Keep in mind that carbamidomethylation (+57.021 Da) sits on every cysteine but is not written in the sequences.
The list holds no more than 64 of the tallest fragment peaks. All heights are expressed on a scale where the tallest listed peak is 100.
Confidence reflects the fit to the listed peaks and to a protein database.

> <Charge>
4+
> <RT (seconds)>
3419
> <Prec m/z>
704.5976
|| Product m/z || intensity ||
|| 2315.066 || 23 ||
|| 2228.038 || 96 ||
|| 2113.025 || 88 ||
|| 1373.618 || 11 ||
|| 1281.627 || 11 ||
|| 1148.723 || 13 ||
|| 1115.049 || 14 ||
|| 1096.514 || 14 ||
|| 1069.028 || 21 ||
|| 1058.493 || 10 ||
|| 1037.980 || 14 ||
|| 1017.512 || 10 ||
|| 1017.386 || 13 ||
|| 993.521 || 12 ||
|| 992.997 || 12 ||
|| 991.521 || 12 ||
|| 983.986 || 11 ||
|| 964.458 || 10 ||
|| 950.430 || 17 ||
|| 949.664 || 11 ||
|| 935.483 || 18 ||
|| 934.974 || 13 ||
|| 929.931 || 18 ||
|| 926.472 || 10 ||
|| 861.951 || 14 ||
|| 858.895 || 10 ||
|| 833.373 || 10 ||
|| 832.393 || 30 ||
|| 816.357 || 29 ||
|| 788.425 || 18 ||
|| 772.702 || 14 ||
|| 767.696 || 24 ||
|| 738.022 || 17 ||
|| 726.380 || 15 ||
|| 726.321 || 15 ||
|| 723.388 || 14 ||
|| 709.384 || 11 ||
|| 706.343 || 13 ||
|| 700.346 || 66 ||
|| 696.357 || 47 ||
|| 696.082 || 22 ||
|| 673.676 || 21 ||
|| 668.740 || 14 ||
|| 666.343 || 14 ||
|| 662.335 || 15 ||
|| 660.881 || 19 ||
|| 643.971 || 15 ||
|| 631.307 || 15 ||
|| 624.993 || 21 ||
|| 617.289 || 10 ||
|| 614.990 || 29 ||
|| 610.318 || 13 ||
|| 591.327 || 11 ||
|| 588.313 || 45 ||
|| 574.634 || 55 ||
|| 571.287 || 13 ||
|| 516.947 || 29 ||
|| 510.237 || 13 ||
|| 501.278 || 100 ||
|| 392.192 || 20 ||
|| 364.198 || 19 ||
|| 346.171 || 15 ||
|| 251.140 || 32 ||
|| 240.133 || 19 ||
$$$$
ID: LKELQDLENKHPEFFDEDSPTQR [probable, 90%]
Modified residues: none; Chemical formula: C123H187N33O43; Calculated monoisotopic mass: 2814.3461 Da; Protein match: DNA ligase (ligA, A5FE87); Species: Flavobacterium johnsoniae
Ions assigned: 251.140: y4++; 364.198: b6++; 501.278: y4; 571.287: y5-NH3; 574.634: b14+++; 588.313: y5; 666.343: b11-NH3++; 700.346: precursor-NH3++++; 709.384: b6-H2O; 723.388: b12++; 832.393: y7; 926.472: b15-NH3++; 934.974: b15++; 935.483: b15++ isotope; 983.986: b16-NH3++; 2113.025: b17; 2228.038: b18; 2315.066: b19

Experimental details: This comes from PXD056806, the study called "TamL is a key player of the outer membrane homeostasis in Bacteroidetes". The biological material was derived from Flavobacterium johnsoniae. Recorded for this sample: medium: CYE medium. Digested with trypsin. Recorded on timsTOF Pro.